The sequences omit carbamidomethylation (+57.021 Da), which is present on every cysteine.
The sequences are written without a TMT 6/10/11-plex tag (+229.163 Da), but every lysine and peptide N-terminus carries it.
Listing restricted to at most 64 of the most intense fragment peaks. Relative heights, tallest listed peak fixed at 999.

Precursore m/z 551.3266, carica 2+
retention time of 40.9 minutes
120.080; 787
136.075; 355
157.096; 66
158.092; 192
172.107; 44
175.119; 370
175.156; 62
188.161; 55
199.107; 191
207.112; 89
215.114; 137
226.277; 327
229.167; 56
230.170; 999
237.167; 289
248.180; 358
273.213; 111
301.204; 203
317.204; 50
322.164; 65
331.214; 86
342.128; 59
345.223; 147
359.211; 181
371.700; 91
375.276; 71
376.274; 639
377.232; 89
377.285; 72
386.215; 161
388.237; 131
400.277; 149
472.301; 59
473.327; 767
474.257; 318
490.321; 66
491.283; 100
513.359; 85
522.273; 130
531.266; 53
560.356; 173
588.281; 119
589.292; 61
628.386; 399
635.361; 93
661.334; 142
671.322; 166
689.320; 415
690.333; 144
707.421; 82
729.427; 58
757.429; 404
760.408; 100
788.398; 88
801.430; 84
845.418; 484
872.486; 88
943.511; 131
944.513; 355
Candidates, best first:
1. AVLDELGR: 95%
Mods: only the fixed ones
Molecular formula: C45[13C]4H85N12[15N]O15
Precursor error: -0.6 ppm
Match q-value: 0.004
Peak identities: 158.09 y1-NH3; 175.12 y1; 215.11 y2-NH3; 230.17 cleaved tag; 273.21 a1; 301.20 b1; 345.22 y3; 400.28 b2; 513.36 b3; 589.29 y5; 628.39 b4; 757.43 b5

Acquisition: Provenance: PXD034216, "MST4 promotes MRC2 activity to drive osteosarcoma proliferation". The analysed material came from Homo sapiens. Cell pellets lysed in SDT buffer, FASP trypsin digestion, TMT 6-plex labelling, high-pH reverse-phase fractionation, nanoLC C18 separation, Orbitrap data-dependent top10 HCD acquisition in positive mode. Conditions of this sample: strain: SaOS-2; material: osteosarcoma cells; tmt mix: MST4 overexpression and empty vector control, three replicates each. Cleaved with trypsin. MS2 spectra: HCD, acquired on Orbitrap Fusion.